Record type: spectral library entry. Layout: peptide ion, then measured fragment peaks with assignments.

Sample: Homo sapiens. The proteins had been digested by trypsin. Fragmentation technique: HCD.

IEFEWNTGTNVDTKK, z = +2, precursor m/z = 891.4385
* 102.06 / 6 = imm(E)
* 120.08 / 26 = imm(F)
* 129.10 / 22 = y(1)-H2O
* 130.09 / 7 = y(1)-NH3
* 147.11 / 15 = y(1)
* 159.09 / 28 = imm(W)
* 215.14 / 45 = a(2)
* 230.15 / 6 = int. TK
* 243.13 / 100 = b(2)
* 249.12 / 16 = int. EF-CO
* 275.21 / 10 = y(2)
* 277.12 / 32 = int. EF
* 301.13 / 8 = int. WN
* 376.25 / 21 = y(3)
* 388.15 / 5 = int. EFE-H2O
* 390.20 / 32 = b(3)
* 406.16 / 9 = int. EFE
* 463.20 / 7 = int. FEW
* 491.28 / 23 = y(4)
* 519.24 / 27 = b(4)
* 577.24 / 3 = int. FEWN
* 588.27 / 4
* 590.35 / 6 = y(5)
* 592.24 / 6 = int. EFEW
* 623.80 / 12 = y(11)-NH3^2
* 632.32 / 16 = y(11)^2
* 677.33 / 8 = a(5)
* 687.83 / 5 = y(12)-H2O^2
* 696.84 / 6 = y(12)^2
* 704.39 / 15 = y(6)
* 705.33 / 8 = b(5)
* 706.32 / 3
* 752.86 / 8
* 761.86 / 8 = y(13)-NH3^2
* 770.37 / 33 = y(13)^2
* 805.44 / 10 = y(7)
* 816.47 / 6
* 819.36 / 6 = b(6)
* 825.89 / 3 = y(14)-H2O^2
* 826.39 / 6 = y(14)-NH3^2
* 834.89 / 9 = y(14)^2
* 835.40 / 10 = y(14)^2 iso1
* 862.46 / 45 = y(8)
* 873.92 / 6
* 882.43 / 9 = p-H2O^2
* 882.93 / 19 = p-NH3^2
* 883.42 / 9
* 886.53 / 14
* 945.49 / 5 = y(9)-H2O
* 963.51 / 44 = y(9)
* 1059.54 / 7 = y(10)-H2O
* 1060.53 / 17 = y(10)-NH3
* 1061.52 / 8
* 1077.55 / 72 = y(10)
* 1245.61 / 7 = y(11)-H2O
* 1246.60 / 13 = y(11)-NH3
* 1247.59 / 5
* 1263.63 / 65 = y(11)
* 1265.62 / 8
* 1286.58 / 12
* 1374.67 / 3 = y(12)-H2O
* 1375.65 / 6 = y(12)-NH3
* 1392.68 / 22 = y(12)
* 1539.74 / 19 = y(13)
Chance of being right: 0.99

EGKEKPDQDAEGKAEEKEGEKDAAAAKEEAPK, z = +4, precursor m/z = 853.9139
* 129.10 / 14 = y(1)-H2O
* 138.05 / 3
* 204.09 / 2
* 226.15 / 2 = y(2)-H2O
* 240.13 / 2
* 244.17 / 16 = y(2)
* 297.16 / 2 = b(3)-H2O
* 315.17 / 2 = b(3)
* 315.20 / 4 = y(3)
* 426.20 / 4 = b(4)-H2O
* 444.21 / 7 = b(4)
* 444.24 / 3 = y(4)
* 493.27 / 4 = y(10)^2
* 554.29 / 3 = b(5)-H2O
* 572.30 / 4 = b(5)
* 614.83 / 3 = y(12)^2
* 697.83 / 2 = b(13)-H2O^2
* 701.38 / 2 = y(6)
* 706.84 / 4 = b(13)^2
* 707.86 / 4 = y(14)^2
* 729.37 / 3 = y(21)^3
* 729.70 / 5 = y(21)^3 iso1
* 742.86 / 2
* 771.70 / 4 = b(21)^3
* 772.42 / 3 = y(7)
* 785.38 / 4
* 785.58 / 3
* 793.38 / 2
* 796.06 / 5 = y(23)^3
* 804.37 / 3
* 807.65 / 3
* 807.90 / 3
* 810.04 / 3 = b(22)^3
* 821.65 / 3 = y(31)^4
* 821.90 / 8 = y(31)^4 iso1
* 822.15 / 7 = y(31)^4 iso2
* 826.37 / 2
* 833.72 / 3 = b(23)^3
* 836.15 / 3
* 836.42 / 4 = y(16)^2
* 843.47 / 4 = y(8)
* 844.91 / 3
* 845.16 / 5
* 845.41 / 4
* 849.41 / 49 = p-H2O^4
* 849.66 / 100 = p-NH3^4
* 849.91 / 90 = p-NH3^4 iso1
* 857.40 / 4 = b(24)^3
* 871.40 / 3 = b(16)^2
* 877.09 / 3 = y(25)^3
* 881.08 / 3 = b(25)^3
* 914.50 / 2 = y(9)
* 947.78 / 16 = y(27)^3
* 965.47 / 3 = y(18)^2
* 985.53 / 3 = y(10)
* 990.48 / 4 = b(28)^3
* 1000.99 / 6 = y(19)^2
* 1027.47 / 4 = b(9)
* 1033.49 / 4 = b(29)^3
* 1033.83 / 9 = b(29)^3 iso1
* 1051.49 / 4
* 1057.16 / 5 = b(30)^3
* 1094.05 / 3
* 1100.56 / 3 = y(11)
Chance of being right: 0.99

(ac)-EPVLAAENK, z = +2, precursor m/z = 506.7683
* 110.07 / 11
* 120.08 / 10
* 129.10 / 24 = y(1)-H2O
* 130.07 / 12
* 130.09 / 11 = y(1)-NH3
* 132.08 / 4
* 136.08 / 21
* 141.07 / 5
* 144.07 / 9 = a(1)
* 147.11 / 20 = y(1)
* 159.08 / 5
* 159.09 / 53
* 169.13 / 66
* 170.06 / 4
* 172.06 / 10 = b(1)
* 175.12 / 5
* 181.10 / 13
* 187.09 / 6
* 187.14 / 6
* 197.13 / 46
* 209.09 / 11
* 215.14 / 4
* 226.12 / 5
* 244.13 / 4 = y(2)-NH3
* 244.16 / 4
* 246.18 / 4
* 249.16 / 6
* 258.14 / 5
* 261.16 / 23 = y(2)
* 269.11 / 10 = b(2)
* 310.21 / 12 = int. PVL
* 311.17 / 6
* 333.19 / 16
* 341.22 / 4
* 341.72 / 10
* 368.18 / 5 = b(3)
* 372.19 / 6 = y(3)-H2O
* 381.25 / 4 = int. PVLA
* 390.20 / 5 = y(3)
* 401.22 / 6
* 412.23 / 8
* 421.24 / 41 = y(8)^2
* 452.29 / 4 = int. PVLAA
* 461.24 / 16 = y(4)
* 496.80 / 6
* 532.27 / 35 = y(5)
* 536.32 / 4
* 541.27 / 6
* 554.34 / 7
* 574.23 / 4
* 581.33 / 5 = int. PVLAAE
* 584.37 / 5
* 585.38 / 9
* 612.31 / 15
* 619.25 / 7
* 645.36 / 100 = y(6)
* 681.43 / 10
* 682.43 / 20
* 735.40 / 4
* 744.42 / 21 = y(7)
* 782.31 / 4
* 798.38 / 7
* 801.44 / 7
* 841.48 / 16 = y(8)
Chance of being right: 0.99